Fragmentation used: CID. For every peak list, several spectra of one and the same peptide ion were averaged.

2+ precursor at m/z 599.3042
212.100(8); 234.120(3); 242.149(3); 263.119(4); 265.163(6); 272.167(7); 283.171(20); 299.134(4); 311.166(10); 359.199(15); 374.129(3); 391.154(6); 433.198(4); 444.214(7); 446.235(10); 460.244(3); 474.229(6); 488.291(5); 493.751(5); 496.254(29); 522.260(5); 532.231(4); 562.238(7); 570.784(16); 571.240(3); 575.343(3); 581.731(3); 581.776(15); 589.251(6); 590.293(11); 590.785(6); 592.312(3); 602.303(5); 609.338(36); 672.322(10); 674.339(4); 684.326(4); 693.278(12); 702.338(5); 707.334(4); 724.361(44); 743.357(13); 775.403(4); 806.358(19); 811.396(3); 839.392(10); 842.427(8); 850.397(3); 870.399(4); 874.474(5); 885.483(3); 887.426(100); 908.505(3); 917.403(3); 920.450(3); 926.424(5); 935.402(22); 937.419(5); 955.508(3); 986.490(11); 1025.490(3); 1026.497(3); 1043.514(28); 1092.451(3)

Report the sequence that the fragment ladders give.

The neutral mass of the precursor (m/z 599.3042, 2+) is 1196.594 Da.

Starting from water plus a proton (19.018), the y series reads from the C-terminus:
y2 272.167: +253.149 = maybe P + R; order not shown
y3 359.199: +87.032 = S
y4 496.254: +137.055 = H
y5 609.338: +113.084 = L/I
y6 724.361: +115.023 = D
y7 887.426: +163.065 = Y
y8 986.490: +99.064 = V
y9 1043.514: +57.024 = G
Whole peptide (MH+) minus the last y ion: 154.09 = maybe G + P; order not shown

b ions: N-terminus first, starting mass one proton (1.007):
b(n) 212.100: +211.093 = maybe N + P; order not shown
b(n) 311.166: +99.066 = V
b(n) 474.229: +163.063 = Y
b(n) 589.251: +115.022 = D
b(n) 702.338: +113.087 = L/I
b(n) 839.392: +137.054 = H
b(n) 926.424: +87.032 = S
Final b -> MH+ less water: 253.17 = maybe P + R; order not shown

Sequence with mass gaps: [gap 154.09]GVYDLHS[gap 253.149]. Any L could be I.

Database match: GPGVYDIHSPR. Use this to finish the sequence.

- GP: calculated 154.074, observed 154.09
- PR: calculated 253.154, observed 253.149
Calculated mass 1196.594 Da; observed 1196.594 Da.

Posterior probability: 99%
Ions assigned:
y2: 272.167
y3: 359.199
y4: 496.254
y5: 609.338
y6: 724.361
y7: 887.426
y7++: 444.214
y8: 986.490
y8++: 493.751
y9: 1043.514
y9++: 522.260
y10++: 570.784
b3: 212.100
b4: 311.166
b5: 474.229
b6: 589.251
b7: 702.338
b8: 839.392
b9: 926.424
y5-NH3: 592.312
y6-NH3: 707.334
y7-NH3: 870.399
y9-H2O: 1025.490
y9-NH3: 1026.497
b6-H2O: 571.240
b7-H2O: 684.326
a4: 283.171
a5: 446.235
a7: 674.339
a8: 811.396
parent-H2O++: 590.293
parent-NH3++: 590.785
internal PGVYD: 532.231